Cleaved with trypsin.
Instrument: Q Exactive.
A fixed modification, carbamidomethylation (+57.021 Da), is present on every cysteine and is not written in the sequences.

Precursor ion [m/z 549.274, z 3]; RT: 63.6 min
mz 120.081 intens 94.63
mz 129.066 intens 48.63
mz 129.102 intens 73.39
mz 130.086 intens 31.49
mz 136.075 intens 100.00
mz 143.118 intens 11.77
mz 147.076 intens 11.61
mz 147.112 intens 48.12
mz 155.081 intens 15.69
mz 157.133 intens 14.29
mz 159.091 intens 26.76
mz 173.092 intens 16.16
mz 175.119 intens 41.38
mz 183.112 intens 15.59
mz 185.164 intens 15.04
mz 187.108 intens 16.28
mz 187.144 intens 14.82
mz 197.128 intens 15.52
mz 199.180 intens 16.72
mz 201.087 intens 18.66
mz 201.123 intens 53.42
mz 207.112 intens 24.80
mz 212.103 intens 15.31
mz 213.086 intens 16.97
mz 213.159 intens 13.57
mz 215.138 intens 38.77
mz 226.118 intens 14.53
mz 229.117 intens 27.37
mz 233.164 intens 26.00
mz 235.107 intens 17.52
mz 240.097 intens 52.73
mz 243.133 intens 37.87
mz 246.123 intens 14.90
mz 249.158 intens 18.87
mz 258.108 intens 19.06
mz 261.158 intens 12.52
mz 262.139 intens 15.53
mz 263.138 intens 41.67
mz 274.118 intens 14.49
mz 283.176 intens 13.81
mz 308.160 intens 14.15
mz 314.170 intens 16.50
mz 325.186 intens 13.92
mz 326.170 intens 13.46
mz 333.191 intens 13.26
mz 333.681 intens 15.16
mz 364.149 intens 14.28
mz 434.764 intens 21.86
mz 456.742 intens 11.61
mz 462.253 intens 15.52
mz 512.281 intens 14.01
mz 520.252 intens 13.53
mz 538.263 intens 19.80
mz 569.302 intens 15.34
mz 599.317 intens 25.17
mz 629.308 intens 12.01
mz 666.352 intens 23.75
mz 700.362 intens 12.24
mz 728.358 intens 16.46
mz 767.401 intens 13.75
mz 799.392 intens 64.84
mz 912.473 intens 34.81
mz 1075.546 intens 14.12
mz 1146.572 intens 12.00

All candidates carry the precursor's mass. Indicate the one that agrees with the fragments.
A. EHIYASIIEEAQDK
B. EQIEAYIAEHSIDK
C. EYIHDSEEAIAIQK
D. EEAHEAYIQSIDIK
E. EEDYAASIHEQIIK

EQIEAYIAEHSIDK, listed as B. Matching the b and y ions to the spectrum gives 2 for A, 11 for B, 1 for C, 1 for D and 2 for E.

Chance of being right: 99%
Peak annotations:
136.075 imm(Y)
129.102 y1-H2O
799.392 y7
240.097 b2-H2O
147.112 y1
912.473 y8
130.086 y1-NH3
599.317 y5
258.108 b2
314.170 internal IEA
728.358 y6
262.139 y2
462.253 y4
364.149 internal EAY
1075.546 y9
629.308 y11-H2O²⁺
1146.572 y10
456.742 y8²⁺